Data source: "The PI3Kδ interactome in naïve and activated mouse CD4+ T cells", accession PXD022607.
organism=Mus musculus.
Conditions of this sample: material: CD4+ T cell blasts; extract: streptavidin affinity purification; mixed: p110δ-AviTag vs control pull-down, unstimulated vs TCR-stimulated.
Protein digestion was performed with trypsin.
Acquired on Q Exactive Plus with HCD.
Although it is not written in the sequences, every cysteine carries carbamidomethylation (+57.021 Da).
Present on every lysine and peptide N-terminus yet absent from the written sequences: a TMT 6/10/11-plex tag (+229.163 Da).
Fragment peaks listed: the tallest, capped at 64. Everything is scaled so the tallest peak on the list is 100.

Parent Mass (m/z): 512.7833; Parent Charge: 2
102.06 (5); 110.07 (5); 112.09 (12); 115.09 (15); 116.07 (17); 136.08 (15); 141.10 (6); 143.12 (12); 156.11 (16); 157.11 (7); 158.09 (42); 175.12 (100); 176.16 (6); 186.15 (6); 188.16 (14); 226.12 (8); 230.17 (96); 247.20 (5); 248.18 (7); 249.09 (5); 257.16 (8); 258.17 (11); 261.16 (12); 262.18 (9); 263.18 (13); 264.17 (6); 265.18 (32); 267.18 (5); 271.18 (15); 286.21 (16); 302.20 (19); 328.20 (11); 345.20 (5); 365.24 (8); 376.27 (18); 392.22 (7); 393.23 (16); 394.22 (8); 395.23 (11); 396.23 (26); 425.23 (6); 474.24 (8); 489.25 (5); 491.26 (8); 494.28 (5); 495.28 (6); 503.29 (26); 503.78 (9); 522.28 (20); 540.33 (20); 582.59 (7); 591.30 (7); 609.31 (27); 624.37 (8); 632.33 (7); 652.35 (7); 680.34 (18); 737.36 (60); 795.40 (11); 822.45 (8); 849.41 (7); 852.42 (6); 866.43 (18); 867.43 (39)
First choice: YESAGLR
Chance of being right: 99%
PTMs: only the fixed ones; Elemental formula: C42[13C]4H74N11[15N]O14; Calculated mass: 1023.5552 Da
Peak assignments: 175.12: y(1)+ | 503.29: y(5)+ | 632.33: y(6)+ | 393.23: b(1)+ | 522.28: b(2)+ | 609.31: b(3)+ | 680.34: b(4)+ | 737.36: b(5)+ | 157.11: y(1)-H2O+ | 158.09: y(1)-NH3+ | 271.18: y(2)-NH3+ | 328.20: y(3)-NH3+ | 591.30: b(3)-H2O+ | 365.24: a(1)+ | 494.28: a(2)+ | 652.35: a(4)+ | 503.78: p-H2O++ | 102.06: immonium E | 112.09: immonium R-NH3 | 136.08: immonium Y | 230.17: tag ion